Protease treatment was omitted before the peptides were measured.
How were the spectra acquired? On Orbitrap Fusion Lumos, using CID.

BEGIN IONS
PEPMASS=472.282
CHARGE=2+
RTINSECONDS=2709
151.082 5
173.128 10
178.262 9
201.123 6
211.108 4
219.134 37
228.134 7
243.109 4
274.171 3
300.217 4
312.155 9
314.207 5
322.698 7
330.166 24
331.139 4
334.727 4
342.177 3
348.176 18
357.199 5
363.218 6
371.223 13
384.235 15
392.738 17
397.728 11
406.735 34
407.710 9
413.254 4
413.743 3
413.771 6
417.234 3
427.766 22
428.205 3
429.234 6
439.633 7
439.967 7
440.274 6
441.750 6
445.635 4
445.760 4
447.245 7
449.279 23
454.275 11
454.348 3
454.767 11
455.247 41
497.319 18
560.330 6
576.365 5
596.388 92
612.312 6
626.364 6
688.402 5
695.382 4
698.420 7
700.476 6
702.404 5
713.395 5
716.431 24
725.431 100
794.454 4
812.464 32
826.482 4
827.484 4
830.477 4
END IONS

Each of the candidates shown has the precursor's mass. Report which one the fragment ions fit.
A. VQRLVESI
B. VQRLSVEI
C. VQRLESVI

Candidate A: VQRLVESI.

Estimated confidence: confident, 99%
Identified fragments: y2-H2O (201.123), b2-NH3 (211.108), y2 (219.134), b2 (228.134), y3-H2O (330.166), y3 (348.176), b6++ (363.218), b3 (384.235), b7-H2O++ (397.728), b7++ (406.735), y7-H2O++ (413.743), y4-H2O (429.234), y4 (447.245), b4 (497.319), y5 (560.330), b5 (596.388), y6-H2O (698.420), y6 (716.431), b6 (725.431), b7-H2O (794.454), b7 (812.464), y7-H2O (826.482), y7-H2O isotope (827.484)